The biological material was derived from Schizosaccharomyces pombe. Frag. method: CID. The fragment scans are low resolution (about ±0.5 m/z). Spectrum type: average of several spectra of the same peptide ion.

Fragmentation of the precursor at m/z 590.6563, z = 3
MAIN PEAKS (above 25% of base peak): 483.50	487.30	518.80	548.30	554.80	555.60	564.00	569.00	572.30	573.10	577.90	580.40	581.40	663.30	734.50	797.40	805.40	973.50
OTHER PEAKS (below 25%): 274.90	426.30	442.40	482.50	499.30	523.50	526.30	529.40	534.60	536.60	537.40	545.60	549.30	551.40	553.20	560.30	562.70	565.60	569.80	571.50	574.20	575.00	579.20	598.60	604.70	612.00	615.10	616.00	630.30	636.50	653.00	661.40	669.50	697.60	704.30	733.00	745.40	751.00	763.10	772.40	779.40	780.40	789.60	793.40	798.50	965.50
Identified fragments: 483.50 b10^2; 487.30 y9^2; 499.30 b5; 518.80 b11^2; 548.30 y4; 549.30 y4 M+1; 551.40 y10^2; 554.80 b12^2; 612.00 b13^2; 636.50 y12^2; 663.30 y5; 734.50 y6; 772.40 y15^2; 779.40 b8-H2O; 789.60 b16-H2O^2; 797.40 b8; 805.40 y7; 965.50 b10; 973.50 y9
Peptide: LLSGQVAQPAAADPLYR, very high, 99%
Mods: none | Explained intensity: 45% | Source protein: SH3 domain-containing protein PJ696.02 (SPAPJ696.02, Q9URW6) | Location: 193-209 | Stretches of unproven order: S3-Q5, V6-A7, P9-A10, P14-R17